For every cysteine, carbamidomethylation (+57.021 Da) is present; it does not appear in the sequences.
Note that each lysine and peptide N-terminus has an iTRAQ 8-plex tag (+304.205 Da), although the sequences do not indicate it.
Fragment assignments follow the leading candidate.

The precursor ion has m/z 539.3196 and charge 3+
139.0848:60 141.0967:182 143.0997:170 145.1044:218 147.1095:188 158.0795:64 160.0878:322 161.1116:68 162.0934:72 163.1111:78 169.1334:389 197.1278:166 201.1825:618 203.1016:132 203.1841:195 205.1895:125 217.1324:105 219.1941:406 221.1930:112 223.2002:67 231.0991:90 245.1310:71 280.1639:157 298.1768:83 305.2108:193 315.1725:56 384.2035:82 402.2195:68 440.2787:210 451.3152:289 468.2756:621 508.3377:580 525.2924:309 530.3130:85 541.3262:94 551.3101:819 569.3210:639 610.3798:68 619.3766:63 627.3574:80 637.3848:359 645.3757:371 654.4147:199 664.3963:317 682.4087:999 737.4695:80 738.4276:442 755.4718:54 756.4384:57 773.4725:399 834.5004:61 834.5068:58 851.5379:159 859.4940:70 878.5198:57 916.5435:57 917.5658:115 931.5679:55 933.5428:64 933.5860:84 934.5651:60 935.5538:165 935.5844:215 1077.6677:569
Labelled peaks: [(451.3152, "y1"), (508.3377, "y2"), (637.3848, "y3"), (738.4276, "y4"), (934.5651, "y6"), (468.2756, "b1"), (569.3210, "b2"), (682.4087, "b3"), (878.5198, "b5"), (619.3766, "y3-H2O"), (916.5435, "y6-H2O"), (551.3101, "b2-H2O"), (664.3963, "b3-H2O"), (440.2787, "a1"), (541.3262, "a2"), (654.4147, "a3"), (169.1334, "int. PV-CO"), (197.1278, "int. PV"), (203.1016, "int. TE-CO"), (231.0991, "int. TE"), (280.1639, "int. PVT-H2O"), (298.1768, "int. PVT"), (305.2108, "whole tag")]
Sequence: YTLPVTEGK
Confidence in the match: 99%
Mods: only the fixed ones
Elemental formula: C60[13C]14H122N16[15N]2O21
Explained intensity: 52%
Bond coverage: 7 of 8
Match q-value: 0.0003
Protein: Myoferlin (Myof, Q69ZN7)
Taxon: Mus musculus
Neutral mass: 1614.937 Da

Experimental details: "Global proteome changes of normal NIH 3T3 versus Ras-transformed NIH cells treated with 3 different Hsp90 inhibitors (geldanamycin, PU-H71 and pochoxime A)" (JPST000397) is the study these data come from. The specimen is from Mus musculus. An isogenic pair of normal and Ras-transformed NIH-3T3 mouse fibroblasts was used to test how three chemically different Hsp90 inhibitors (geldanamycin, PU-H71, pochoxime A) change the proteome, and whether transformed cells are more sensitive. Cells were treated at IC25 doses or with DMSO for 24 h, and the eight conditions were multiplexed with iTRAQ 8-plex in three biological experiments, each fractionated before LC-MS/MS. Conditions of this sample: material: cultured fibroblast cells; time: 24 h treatment; medium: DMEM with 10% fetal bovine serum; mixed in run: normal NIH-3T3 and Ras-transformed NIH-3T3 cells treated with vehicle (DMSO), geldanamycin, PU-H71 or pochoxime A. The peptides result from digestion with trypsin. Note that the instrument was TripleTOF 5600.